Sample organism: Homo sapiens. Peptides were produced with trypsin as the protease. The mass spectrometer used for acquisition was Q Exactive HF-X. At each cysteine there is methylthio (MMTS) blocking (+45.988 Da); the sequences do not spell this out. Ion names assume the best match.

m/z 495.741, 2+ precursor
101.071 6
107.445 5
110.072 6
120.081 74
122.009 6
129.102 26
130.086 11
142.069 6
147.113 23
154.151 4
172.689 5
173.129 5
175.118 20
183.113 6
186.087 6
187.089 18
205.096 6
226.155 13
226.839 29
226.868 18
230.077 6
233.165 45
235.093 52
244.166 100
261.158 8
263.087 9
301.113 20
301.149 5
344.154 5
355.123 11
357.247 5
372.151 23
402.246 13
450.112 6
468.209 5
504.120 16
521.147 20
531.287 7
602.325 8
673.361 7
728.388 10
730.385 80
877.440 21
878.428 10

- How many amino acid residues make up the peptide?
  Residue count: 9.

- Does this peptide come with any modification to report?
  No reportable modification.

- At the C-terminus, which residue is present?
  K (lysine).

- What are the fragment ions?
  147.11: y1, 244.17: y2, 357.25: y3, 728.39: y7, 263.09: b2, 129.10: y1-H2O, 130.09: y1-NH3, 226.16: y2-H2O, 235.09: a2, 301.11: int(AND), 372.15: int(ANDA), 450.11: int(CAND)

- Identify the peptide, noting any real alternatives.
    ICANDAIPK (probable)

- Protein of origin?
  Translation machinery-associated protein 16 (TMA16, Q96EY4), residues 161 to 169.

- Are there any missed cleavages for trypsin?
  Missed cleavages: none.

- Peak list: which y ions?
  y1, y2, y3 and y7.